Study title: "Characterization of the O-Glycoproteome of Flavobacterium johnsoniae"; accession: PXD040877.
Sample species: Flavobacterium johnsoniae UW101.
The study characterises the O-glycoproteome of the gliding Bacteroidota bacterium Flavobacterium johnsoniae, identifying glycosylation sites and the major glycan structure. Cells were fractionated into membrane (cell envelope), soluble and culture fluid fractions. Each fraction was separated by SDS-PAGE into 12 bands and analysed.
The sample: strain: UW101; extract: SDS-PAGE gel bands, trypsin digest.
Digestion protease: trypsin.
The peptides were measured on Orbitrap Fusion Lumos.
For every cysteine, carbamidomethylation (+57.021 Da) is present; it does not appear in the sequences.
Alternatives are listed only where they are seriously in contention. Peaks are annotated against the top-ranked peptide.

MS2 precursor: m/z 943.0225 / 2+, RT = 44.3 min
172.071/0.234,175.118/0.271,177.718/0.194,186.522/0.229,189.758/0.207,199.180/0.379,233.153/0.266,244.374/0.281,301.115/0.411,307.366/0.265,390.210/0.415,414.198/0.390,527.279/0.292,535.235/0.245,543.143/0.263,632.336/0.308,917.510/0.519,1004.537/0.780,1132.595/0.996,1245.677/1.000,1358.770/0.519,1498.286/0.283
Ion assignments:
172.07: int(NG)
175.12: y1
199.18: a2
301.12: int(NGE)
390.21: y3
414.20: int(LNGE)
527.28: b5
632.34: y5
917.51: y8
1004.54: y9
1132.60: y10
1245.68: y11
1358.77: y12
Call: ILNGEILQSTAIIESQR [firm]
Chemical formula: C81H141N23O28 | Matched intensity: 74% | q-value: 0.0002 | Protein: Response regulator receiver protein (Fjoh_2083, A5FI58) | Protein positions: 135-151 | Order taken from the database: I1-E5, T10-I12, I13-E14, S15-Q16